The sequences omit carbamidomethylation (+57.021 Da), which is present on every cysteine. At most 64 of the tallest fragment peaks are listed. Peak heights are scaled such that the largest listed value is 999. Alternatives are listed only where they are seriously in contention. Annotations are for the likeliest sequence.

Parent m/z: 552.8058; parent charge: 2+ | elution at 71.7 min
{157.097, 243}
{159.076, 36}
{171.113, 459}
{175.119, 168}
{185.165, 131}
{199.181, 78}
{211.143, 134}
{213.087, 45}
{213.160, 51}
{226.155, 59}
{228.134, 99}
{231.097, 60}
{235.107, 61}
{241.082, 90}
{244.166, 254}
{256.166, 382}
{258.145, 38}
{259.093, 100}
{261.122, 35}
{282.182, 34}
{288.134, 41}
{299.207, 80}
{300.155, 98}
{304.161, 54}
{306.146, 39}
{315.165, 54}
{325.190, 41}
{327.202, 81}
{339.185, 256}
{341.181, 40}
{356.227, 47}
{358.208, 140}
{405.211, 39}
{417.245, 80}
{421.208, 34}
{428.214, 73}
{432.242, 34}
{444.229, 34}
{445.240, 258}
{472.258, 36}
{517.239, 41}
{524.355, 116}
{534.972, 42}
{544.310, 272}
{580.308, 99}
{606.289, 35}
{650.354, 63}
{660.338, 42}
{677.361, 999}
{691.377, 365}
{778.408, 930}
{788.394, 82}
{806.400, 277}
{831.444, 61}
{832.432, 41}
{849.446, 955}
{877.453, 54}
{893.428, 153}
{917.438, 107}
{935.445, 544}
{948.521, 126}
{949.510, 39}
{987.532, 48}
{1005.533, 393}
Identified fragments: 244.166 is y2+ +PK | 358.208 is y3+ +N | 445.240 is y4+ +S | 544.310 is y5+ +V | 691.377 is y6+ +F | 778.408 is y7+ +S | 849.446 is y8+ +A | 948.521 is y9+ +V | 1005.533 is y10+ +G | 157.097 is b2+ +VG | 256.166 is b3+ +V | 327.202 is b4+ +A | 226.155 is y2-H2O+ | 341.181 is y3-NH3+ | 428.214 is y4-NH3+ | 987.532 is y10-H2O+ | 299.207 is a4+ | 159.076 is AS internal | 228.134 is GVA internal | 235.107 is SF internal | 258.145 is VAS internal | 288.134 is ASF-H2O internal | 306.146 is ASF internal | 315.165 is GVAS internal | 405.211 is VASF internal | 421.208 is SFVS internal
Interpretation: VGVASFVSNPK, probability 99%
Monoisotopic mass: 1103.5975 Da
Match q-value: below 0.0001
Protein: Dihydrolipoyl dehydrogenase (lpdA, O66945)
Precursor neutral mass: 1103.597 Da
Likely co-fragmented peptide: GIEEPYLER (2+, m/z 553.28): 171.113 is b2+ | 175.119 is y1+ | 300.155 is b3+ | 304.161 is y2+ | 417.245 is y3+ | 580.308 is y4+ | 677.361 is y5+ | 806.400 is y6+ | 935.445 is y7+

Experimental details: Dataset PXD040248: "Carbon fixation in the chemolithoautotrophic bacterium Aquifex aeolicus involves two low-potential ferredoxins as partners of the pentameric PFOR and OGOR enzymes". Sampled organism(s): Aquifex aeolicus. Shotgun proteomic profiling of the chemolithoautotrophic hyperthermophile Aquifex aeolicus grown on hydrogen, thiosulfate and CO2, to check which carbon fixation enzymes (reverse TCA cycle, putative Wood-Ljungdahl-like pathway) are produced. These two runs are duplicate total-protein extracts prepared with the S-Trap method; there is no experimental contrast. Experimental condition: strain: VF5; material: cells; medium: SME mineral medium with H2/CO2 and thiosulfate; time: late exponential phase; extract: soluble fraction. The sample was digested using trypsin. How were the spectra acquired? On Q Exactive, using HCD.